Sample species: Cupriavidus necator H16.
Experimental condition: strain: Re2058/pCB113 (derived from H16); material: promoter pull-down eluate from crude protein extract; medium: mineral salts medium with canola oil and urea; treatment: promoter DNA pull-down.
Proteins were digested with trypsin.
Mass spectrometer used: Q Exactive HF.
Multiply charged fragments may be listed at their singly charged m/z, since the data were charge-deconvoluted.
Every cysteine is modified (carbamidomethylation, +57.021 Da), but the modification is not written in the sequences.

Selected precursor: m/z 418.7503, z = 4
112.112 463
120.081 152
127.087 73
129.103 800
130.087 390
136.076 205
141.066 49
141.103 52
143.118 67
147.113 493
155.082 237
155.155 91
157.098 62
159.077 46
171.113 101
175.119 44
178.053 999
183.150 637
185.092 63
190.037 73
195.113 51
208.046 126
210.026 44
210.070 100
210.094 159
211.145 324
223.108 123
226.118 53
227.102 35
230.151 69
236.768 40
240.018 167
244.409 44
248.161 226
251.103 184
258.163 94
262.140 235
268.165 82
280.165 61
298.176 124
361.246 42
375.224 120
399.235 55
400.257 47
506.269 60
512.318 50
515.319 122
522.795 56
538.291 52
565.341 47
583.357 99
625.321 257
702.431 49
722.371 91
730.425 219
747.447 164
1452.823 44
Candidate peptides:
- IREIAFKGEIPGLTK 99%
Calculated mass: 1670.9719 Da
Share of listed intensity explained: 35%
Bond coverage: 9 of 14
Protein's organism: Cupriavidus necator
Measured neutral mass: 1670.972 Da
What each peak is:
ion	m/z
y1-H2O	129.103
y1	147.113
y1-NH3	130.087
y2	248.161
b6	730.425
F immonium	120.081
y5	515.319
b5	583.357
y5++	258.163
IPG internal	268.165
b2-NH3++	127.087
y2-H2O	230.151
b9++	522.795
b3	399.235
b4	512.318
a6	702.431
y4-H2O	400.257
b5-H2O	565.341
y3	361.246